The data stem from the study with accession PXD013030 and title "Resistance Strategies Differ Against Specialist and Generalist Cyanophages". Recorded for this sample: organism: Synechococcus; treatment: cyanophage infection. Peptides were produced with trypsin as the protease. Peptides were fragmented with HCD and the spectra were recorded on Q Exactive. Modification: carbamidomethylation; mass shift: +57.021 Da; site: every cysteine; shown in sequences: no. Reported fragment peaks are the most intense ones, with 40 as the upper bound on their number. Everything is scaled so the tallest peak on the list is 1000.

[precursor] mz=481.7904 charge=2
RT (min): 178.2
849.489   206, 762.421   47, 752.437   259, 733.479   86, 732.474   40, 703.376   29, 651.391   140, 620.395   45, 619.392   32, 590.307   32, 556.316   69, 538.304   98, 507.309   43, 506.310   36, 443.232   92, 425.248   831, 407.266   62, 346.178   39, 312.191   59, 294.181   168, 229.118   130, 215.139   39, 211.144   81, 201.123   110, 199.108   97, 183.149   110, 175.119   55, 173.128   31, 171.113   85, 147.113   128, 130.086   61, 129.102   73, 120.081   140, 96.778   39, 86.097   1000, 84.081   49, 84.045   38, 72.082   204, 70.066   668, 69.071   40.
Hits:
- IPTLMIFK (low, 50%)
- IPTLMLFK (low, 50%)
I/L variants: identical fragment masses.
Precursor neutral mass: 961.566 Da
Labelled peaks for the leading candidate: 147.11 = y1, 294.18 = y2, 407.27 = y3, 538.30 = y4, 651.39 = y5, 752.44 = y6, 849.49 = y7, 425.25 = y7++, 211.14 = b2, 312.19 = b3, 556.32 = b5, 129.10 = y1-H2O, 130.09 = y1-NH3, 183.15 = a2, 171.11 = int PT-CO, 199.11 = int PT, 215.14 = int TL, 346.18 = int TLM, 443.23 = int PTLM, 70.07 = Imm-P, 84.08 = Imm-K-NH3, 86.10 = Imm-L/I, 120.08 = Imm-F